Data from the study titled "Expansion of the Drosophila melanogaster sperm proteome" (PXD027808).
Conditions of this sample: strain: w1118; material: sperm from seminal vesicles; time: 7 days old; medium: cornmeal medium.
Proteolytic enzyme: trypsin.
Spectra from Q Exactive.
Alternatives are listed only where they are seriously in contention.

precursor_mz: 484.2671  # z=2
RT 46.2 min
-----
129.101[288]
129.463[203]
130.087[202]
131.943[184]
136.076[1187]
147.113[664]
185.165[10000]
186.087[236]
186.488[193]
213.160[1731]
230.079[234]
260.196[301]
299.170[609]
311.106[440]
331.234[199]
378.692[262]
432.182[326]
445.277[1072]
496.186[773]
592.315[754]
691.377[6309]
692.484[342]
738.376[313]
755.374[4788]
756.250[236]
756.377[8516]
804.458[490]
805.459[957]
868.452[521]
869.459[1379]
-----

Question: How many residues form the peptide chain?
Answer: 8 amino acid residues.

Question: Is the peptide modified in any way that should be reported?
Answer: Yes, oxidation on M4.

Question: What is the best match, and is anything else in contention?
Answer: VIYM(ox)NALK (confident, 99%)

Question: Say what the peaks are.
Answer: {"185.17": "a2", "691.38": "y6-CH4SO", "755.37": "y6", "213.16": "b2", "136.08": "imm Y", "445.28": "y4", "496.19": "int YM(ox)NA", "592.32": "y5", "147.11": "y1", "299.17": "int NAL", "868.45": "y7", "804.46": "y7-CH4SO", "311.11": "int YM(ox)", "260.20": "y2", "129.10": "y1-H2O", "186.09": "int NA", "130.09": "y1-NH3", "331.23": "y3"}

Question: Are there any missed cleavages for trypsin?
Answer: No missed sites.

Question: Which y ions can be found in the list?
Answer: y1, y2, y3, y4, y5, y6 and y7.

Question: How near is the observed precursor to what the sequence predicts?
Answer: The calculated m/z comes out at 484.2677, for an error of -1.2 ppm.